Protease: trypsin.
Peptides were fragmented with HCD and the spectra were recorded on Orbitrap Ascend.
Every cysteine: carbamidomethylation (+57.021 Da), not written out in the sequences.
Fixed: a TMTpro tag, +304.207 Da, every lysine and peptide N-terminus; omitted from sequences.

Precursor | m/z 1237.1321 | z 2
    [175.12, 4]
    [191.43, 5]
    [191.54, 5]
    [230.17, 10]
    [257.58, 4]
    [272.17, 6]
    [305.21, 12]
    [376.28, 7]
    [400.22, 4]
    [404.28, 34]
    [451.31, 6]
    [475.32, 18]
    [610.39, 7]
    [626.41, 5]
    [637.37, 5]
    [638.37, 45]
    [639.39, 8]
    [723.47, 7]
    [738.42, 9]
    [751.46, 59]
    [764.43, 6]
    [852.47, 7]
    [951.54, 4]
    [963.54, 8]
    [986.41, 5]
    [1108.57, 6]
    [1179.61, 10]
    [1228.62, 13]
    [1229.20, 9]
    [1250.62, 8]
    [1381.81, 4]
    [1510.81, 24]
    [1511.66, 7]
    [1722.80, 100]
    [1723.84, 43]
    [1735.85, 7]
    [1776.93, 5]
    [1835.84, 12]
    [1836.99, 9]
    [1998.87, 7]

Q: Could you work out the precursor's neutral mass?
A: That works out to 2472.250 Da: (m/z − 1.00728) × 2.

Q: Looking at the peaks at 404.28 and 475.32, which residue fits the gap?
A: The difference is 71.04, which corresponds to alanine (A), residue mass 71.04.

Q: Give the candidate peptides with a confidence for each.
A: VAYIPDEMAAQQNPLQQPR - almost certain

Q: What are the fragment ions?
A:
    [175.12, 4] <y1>
    [191.43, 5] <unknown>
    [191.54, 5] <unknown>
    [230.17, 10] <unknown>
    [257.58, 4] <unknown>
    [272.17, 6] <y2>
    [305.21, 12] <unknown>
    [376.28, 7] <a1>
    [400.22, 4] <y3>
    [404.28, 34] <b1>
    [451.31, 6] <unknown>
    [475.32, 18] <b2>
    [610.39, 7] <a3>
    [626.41, 5] <unknown>
    [637.37, 5] <unknown>
    [638.37, 45] <b3>
    [639.39, 8] <unknown>
    [723.47, 7] <unknown>
    [738.42, 9] <y6>
    [751.46, 59] <b4>
    [764.43, 6] <unknown>
    [852.47, 7] <y7>
    [951.54, 4] <unknown>
    [963.54, 8] <b6>
    [986.41, 5] <unknown>
    [1108.57, 6] <y9>
    [1179.61, 10] <y10>
    [1228.62, 13] <precursor-NH3 2+>
    [1229.20, 9] <unknown>
    [1250.62, 8] <unknown>
    [1381.81, 4] <unknown>
    [1510.81, 24] <unknown>
    [1511.66, 7] <unknown>
    [1722.80, 100] <y15>
    [1723.84, 43] <unknown>
    [1735.85, 7] <b13>
    [1776.93, 5] <unknown>
    [1835.84, 12] <unknown>
    [1836.99, 9] <unknown>
    [1998.87, 7] <unknown>

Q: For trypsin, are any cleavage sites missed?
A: Missed cleavages: none.